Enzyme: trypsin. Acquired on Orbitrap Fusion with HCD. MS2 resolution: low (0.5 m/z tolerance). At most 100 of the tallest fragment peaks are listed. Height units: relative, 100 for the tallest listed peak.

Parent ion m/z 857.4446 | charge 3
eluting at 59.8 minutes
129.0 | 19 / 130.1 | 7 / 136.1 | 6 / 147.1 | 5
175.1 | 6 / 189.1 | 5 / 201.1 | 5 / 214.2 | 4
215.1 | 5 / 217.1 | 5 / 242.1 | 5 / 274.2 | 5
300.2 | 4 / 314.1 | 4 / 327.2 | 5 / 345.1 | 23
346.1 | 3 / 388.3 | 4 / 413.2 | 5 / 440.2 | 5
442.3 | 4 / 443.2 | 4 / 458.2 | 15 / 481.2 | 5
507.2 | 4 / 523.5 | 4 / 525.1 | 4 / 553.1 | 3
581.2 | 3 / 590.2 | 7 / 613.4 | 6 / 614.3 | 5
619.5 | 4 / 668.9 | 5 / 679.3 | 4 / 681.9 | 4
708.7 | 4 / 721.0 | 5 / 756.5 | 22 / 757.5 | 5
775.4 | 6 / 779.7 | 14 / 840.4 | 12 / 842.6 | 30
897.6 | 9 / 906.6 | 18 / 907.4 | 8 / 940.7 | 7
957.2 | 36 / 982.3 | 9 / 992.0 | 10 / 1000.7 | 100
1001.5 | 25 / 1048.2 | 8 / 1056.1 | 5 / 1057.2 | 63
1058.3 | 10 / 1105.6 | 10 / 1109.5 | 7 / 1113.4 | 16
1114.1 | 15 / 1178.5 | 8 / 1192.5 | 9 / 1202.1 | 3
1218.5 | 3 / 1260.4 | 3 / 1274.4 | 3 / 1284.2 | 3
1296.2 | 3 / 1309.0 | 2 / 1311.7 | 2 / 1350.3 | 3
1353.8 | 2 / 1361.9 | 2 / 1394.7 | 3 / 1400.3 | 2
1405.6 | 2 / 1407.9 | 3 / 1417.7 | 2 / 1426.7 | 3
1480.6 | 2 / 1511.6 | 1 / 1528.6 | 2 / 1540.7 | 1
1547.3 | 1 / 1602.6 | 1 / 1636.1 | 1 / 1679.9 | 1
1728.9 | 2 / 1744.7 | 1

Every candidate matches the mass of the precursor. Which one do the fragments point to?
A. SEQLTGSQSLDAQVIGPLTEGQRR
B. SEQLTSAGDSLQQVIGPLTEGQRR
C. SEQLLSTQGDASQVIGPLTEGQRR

Select C (SEQLLSTQGDASQVIGPLTEGQRR).

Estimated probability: 0.99
Annotation:
y19++ 1000.7
y20++ 1057.2
y18++ 957.2
y16++ 842.6
b3 345.1
y14++ 756.5
y17++ 906.6
b11-NH3 or y21++ 1113.4
b4 458.2
b15++ 779.7
y17-H2O++ 897.6
y10-NH3 1109.5
y11++ 613.4
y1 175.1
b2 217.1
b4-H2O 440.2
a2 189.1
y13++ 721.0
b3-H2O 327.2
y3-NH3 442.3
b14-H2O 1426.7
y12 1353.8